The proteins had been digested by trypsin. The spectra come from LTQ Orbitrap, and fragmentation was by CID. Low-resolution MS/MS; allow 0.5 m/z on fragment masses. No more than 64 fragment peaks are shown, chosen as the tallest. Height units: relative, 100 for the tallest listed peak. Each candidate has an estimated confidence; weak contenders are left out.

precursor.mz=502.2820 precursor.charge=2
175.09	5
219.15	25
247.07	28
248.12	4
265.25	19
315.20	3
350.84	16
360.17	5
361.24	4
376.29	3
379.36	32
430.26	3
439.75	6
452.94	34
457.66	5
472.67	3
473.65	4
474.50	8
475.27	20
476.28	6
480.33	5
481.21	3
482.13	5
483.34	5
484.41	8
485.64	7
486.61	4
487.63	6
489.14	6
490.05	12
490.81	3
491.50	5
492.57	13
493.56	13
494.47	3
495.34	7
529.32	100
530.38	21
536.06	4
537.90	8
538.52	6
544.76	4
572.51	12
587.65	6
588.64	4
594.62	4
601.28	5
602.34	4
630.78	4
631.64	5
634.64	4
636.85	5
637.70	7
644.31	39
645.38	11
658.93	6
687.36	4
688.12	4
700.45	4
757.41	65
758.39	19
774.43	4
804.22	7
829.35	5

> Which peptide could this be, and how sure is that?
VFLDPKER
Estimated confidence: firm, 99%

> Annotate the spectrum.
{"175.09": "y1", "219.15": "a2", "247.07": "b2", "265.25": "y4 2+", "350.84": "b6 2+", "360.17": "b3", "379.36": "y6 2+", "452.94": "y7 2+", "475.27": "b4", "476.28": "b4 iso1", "493.56": "precursor-H2O 2+", "529.32": "y4", "530.38": "y4 iso1", "644.31": "y5", "645.38": "y5 iso1", "700.45": "b6", "757.41": "y6", "758.39": "y6 iso1", "829.35": "b7"}

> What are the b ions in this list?
b2, b3, b4, b6 and b7.

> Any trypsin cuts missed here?
Count: 1. Location: after K6.

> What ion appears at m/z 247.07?
At m/z 247.07 the ion is b2, which denotes the first 2 residues (VF), charge 1+.

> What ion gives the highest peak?
Peak at m/z 529.32, assigned y4: the last 4 residues (PKER), charge 1+.